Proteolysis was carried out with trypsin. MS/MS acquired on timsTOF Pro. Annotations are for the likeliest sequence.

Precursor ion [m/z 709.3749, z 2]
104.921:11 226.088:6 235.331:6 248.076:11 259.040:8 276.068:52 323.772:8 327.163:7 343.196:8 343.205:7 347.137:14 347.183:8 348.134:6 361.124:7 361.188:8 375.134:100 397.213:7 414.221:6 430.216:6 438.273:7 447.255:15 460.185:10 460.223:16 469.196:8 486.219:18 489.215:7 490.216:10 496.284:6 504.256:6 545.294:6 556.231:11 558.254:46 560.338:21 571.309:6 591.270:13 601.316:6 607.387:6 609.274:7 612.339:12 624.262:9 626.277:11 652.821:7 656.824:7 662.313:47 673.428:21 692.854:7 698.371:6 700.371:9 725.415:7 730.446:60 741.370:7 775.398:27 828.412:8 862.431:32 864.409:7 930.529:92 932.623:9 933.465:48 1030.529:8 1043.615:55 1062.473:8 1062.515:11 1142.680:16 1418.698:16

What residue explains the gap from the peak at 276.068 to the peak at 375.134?
Measured gap 99.066 versus residue mass 99.068: a match to valine (V).

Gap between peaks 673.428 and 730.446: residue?
Gap of 57.018 observed, consistent with residue mass 57.021 for glycine (G).

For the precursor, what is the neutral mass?
The calculation (m/z − 1.00728) × 2 returns 1416.735 Da.

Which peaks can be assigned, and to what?
375.134 (b3), 930.529 (y9), 730.446 (y7), 1043.615 (y10), 276.068 (b2), 673.428 (y6), 560.338 (y5), 1142.680 (y11), 447.255 (y4), 347.137 (a3), 700.371 (precursor-18^2)

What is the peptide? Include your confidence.
C[+57.0215]DVIAEGIIQATK (very high, 99%)

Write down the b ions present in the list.
b2 and b3.

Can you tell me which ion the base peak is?
m/z 375.134 is identified as b3, representing the first 3 residues (CDV), charge 1+.

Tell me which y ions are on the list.
y4, y5, y6, y7, y9, y10 and y11.

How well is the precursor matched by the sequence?
The mass error is +4.9 ppm, as the calculated m/z is 709.3714.